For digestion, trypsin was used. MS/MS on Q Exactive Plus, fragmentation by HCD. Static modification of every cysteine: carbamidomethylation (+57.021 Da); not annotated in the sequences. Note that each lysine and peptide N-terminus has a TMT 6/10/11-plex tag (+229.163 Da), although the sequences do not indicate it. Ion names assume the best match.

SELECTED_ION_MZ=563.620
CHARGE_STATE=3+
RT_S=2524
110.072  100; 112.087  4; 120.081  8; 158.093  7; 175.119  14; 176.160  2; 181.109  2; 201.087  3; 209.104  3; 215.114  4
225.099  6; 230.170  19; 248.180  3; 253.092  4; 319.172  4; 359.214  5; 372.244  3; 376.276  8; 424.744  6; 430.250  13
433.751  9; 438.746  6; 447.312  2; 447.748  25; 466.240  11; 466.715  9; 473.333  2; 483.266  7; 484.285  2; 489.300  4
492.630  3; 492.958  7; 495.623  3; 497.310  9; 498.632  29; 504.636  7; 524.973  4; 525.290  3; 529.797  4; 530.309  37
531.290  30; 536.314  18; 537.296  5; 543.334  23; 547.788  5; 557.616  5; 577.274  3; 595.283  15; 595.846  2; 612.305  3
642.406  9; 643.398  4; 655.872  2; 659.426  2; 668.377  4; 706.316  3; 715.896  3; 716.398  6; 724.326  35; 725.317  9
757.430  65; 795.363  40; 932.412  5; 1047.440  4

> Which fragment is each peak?
175.12: y1
319.17: y3
466.24: y4
595.28: y5
724.33: y6
795.36: y7
466.72: y8(2+)
1047.44: y9
359.21: b1
430.25: b2
543.33: b3
642.41: b4
757.43: b5
447.75: b6(2+)
483.27: b7(2+)
547.79: b8(2+)
612.31: b9(2+)
158.09: y1-NH3
215.11: y2-NH3
577.27: y5-H2O
706.32: y6-H2O
438.75: b6-H2O(2+)
557.62: p-H2O(3+)
181.11: int HA-CO
201.09: int AE
209.10: int HA
225.10: int DH-CO
253.09: int DH
110.07: immonium H
112.09: immonium R-NH3
120.08: immonium F
230.17: cleaved tag

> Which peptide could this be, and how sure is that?
EALVDHAEEFSGR (confidence 0.99)